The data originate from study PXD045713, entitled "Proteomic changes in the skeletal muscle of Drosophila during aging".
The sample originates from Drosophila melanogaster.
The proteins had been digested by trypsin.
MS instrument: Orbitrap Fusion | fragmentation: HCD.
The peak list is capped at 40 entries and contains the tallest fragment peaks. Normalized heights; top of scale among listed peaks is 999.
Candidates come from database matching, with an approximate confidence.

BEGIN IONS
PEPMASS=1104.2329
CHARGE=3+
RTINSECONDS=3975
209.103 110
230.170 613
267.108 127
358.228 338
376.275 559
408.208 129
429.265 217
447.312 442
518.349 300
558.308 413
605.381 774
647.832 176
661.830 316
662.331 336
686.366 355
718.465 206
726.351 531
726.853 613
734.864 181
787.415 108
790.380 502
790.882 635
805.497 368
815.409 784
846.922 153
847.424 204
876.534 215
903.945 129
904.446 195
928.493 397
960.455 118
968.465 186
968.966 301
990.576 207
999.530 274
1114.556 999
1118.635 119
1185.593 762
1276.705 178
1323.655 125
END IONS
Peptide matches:
* [TMT6plex]-QAEQELADAHEQLNEVSAQNASISAAK[TMT6plex] - confident
PTMs: a TMT 6/10/11-plex tag on the N-terminus and a TMT 6/10/11-plex tag on K27; Chemical formula: C133[13C]8H230N38[15N]2O51; Calculated mass: 3309.6843 Da; Explained intensity: 95%; Bond coverage: 25 of 26; Measured neutral mass: 3309.677 Da; Residues whose order the peaks leave open: S17-A18
Fragment annotation: int(AH) = 209.103, intact tag = 230.170, int(HE) = 267.108, b1 = 358.228, y1 = 376.275, b2 = 429.265, y2 = 447.312, y3 = 518.349, b3 = 558.308, y4 = 605.381, b10++ = 661.830, b10++ M+1 = 662.331, b4 = 686.366, y5 = 718.465, b11++ = 726.351, b11++ M+1 = 726.853, a5 = 787.415, b12++ = 790.380, b12++ M+1 = 790.882, y6 = 805.497, b5 = 815.409, b13++ = 846.922, b13++ M+1 = 847.424, y7 = 876.534, b14++ = 903.945, b14++ M+1 = 904.446, b6 = 928.493, b15++ = 968.465, b15++ M+1 = 968.966, y8 = 990.576, b7 = 999.530, b8 = 1114.556, y9 = 1118.635, b9 = 1185.593, y11 = 1276.705